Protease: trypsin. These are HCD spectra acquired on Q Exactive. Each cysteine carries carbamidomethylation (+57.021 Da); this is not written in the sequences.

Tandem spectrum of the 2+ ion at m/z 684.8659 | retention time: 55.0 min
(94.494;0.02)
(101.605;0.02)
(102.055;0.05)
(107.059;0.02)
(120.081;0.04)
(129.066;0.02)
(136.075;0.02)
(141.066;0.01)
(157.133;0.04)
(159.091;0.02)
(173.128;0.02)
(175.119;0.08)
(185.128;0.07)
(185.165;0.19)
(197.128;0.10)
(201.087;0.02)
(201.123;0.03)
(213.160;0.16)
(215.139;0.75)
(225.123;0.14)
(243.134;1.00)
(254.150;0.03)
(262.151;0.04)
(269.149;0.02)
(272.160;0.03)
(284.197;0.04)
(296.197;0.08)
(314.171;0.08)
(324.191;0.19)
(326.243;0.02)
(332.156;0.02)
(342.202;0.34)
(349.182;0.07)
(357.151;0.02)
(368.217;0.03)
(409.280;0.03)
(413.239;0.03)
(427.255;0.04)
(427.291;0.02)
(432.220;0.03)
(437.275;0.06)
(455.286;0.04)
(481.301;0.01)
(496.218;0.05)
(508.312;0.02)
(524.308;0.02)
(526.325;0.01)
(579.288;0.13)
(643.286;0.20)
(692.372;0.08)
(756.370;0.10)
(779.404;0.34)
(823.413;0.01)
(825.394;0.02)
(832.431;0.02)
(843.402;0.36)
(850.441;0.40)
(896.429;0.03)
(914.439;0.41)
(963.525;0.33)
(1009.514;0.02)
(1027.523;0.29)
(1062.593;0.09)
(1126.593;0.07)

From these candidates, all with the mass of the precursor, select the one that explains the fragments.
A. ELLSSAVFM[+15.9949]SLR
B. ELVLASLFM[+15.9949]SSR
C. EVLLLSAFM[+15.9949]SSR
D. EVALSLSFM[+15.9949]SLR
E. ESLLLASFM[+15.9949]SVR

Result: B, ELVLASLFM[+15.9949]SSR.

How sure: 99%
Interpreted peaks: 102.06 = a1, 120.08 = F immonium, 157.13 = int LA-CO, 173.13 = int SL-CO, 175.12 = y1, 185.13 = int LA, 185.17 = int LV-CO, 201.12 = int SL, 213.16 = int LV, 215.14 = a2, 225.12 = b2-H2O, 243.13 = b2, 254.15 = int LAS-H2O, 262.15 = y2, 272.16 = int LAS, 284.20 = int VLA, 324.19 = b3-H2O, 326.24 = int LVL, 332.16 = y3-NH3, 342.20 = b3, 349.18 = y3, 427.29 = a4, 432.22 = y4-CH4SO, 437.28 = b4-H2O, 455.29 = b4, 496.22 = y4, 508.31 = b5-H2O, 526.33 = b5, 579.29 = y5-CH4SO, 643.29 = y5, 692.37 = y6-CH4SO, 756.37 = y6, 779.40 = y7-CH4SO, 825.39 = y7-H2O, 843.40 = y7, 850.44 = y8-CH4SO, 896.43 = y8-H2O, 914.44 = y8, 963.53 = y9-CH4SO, 1009.51 = y9-H2O, 1027.52 = y9, 1062.59 = y10-CH4SO, 1126.59 = y10